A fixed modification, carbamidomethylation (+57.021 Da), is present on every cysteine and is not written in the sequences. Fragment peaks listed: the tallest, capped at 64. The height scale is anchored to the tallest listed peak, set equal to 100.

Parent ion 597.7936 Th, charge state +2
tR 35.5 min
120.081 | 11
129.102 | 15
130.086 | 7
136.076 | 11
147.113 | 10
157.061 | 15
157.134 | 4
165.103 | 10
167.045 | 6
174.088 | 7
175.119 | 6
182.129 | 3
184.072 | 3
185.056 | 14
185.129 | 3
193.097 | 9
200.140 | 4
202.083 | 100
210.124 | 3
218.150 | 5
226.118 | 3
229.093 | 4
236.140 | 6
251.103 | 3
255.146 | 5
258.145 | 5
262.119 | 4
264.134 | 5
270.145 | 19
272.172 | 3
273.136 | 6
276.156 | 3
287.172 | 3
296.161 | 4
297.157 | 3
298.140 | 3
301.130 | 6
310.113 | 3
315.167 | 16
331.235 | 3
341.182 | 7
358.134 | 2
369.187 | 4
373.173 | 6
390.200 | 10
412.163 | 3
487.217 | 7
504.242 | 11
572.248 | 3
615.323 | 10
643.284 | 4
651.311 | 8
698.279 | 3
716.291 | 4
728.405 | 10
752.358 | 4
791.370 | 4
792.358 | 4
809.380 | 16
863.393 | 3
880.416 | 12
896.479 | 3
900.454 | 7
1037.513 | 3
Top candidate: SNLAGTFNNEK
Chance of being right: 99%
PTMs: none
Chemical formula: C50H79N15O19
Calculated monoisotopic mass: 1193.5677 Da
Matched intensity: 61%
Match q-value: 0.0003
Protein match: ABC transporter, ATP-binding/permease protein (TDE_0691, Q73PV5)
Precursor neutral mass: 1193.573 Da
Order taken from the database: S1-N2
What each peak is:
120.081 | 11 (imm. F)
129.102 | 15 (y1-18)
130.086 | 7 (y1-17)
136.076 | 11 (?)
147.113 | 10 (y1)
157.061 | 15 (?)
157.134 | 4 (int(LA-28))
165.103 | 10 (?)
167.045 | 6 (?)
174.088 | 7 (a2)
175.119 | 6 (?)
182.129 | 3 (?)
184.072 | 3 (b2-18)
185.056 | 14 (b2-17)
185.129 | 3 (int(LA))
193.097 | 9 (?)
200.140 | 4 (?)
202.083 | 100 (b2)
210.124 | 3 (?)
218.150 | 5 (?)
226.118 | 3 (?)
229.093 | 4 (int(NN))
236.140 | 6 (?)
251.103 | 3 (?)
255.146 | 5 (?)
258.145 | 5 (y2-18)
262.119 | 4 (int(FN))
264.134 | 5 (?)
270.145 | 19 (?)
272.172 | 3 (?)
273.136 | 6 (?)
276.156 | 3 (y2)
287.172 | 3 (a3)
296.161 | 4 (?)
297.157 | 3 (b3-18)
298.140 | 3 (b3-17)
301.130 | 6 (?)
310.113 | 3 (?)
315.167 | 16 (b3)
331.235 | 3 (?)
341.182 | 7 (?)
358.134 | 2 (int(NNE))
369.187 | 4 (?)
373.173 | 6 (y3-17)
390.200 | 10 (y3)
412.163 | 3 (?)
487.217 | 7 (y4-17)
504.242 | 11 (y4)
572.248 | 3 (?)
615.323 | 10 (?)
643.284 | 4 (?)
651.311 | 8 (y5)
698.279 | 3 (?)
716.291 | 4 (?)
728.405 | 10 (?)
752.358 | 4 (y6)
791.370 | 4 (y7-18)
792.358 | 4 (y7-17)
809.380 | 16 (y7)
863.393 | 3 (y8-17)
880.416 | 12 (y8)
896.479 | 3 (?)
900.454 | 7 (?)
1037.513 | 3 (?)

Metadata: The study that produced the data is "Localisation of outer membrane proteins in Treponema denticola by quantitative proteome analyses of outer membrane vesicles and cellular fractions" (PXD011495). The sample was sourced from Treponema denticola ATCC 35405. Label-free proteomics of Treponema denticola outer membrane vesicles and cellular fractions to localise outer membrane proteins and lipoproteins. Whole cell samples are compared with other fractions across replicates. Sample details: strain: ATCC 35405. Digested with trypsin. MS2 spectra: HCD, acquired on Q Exactive.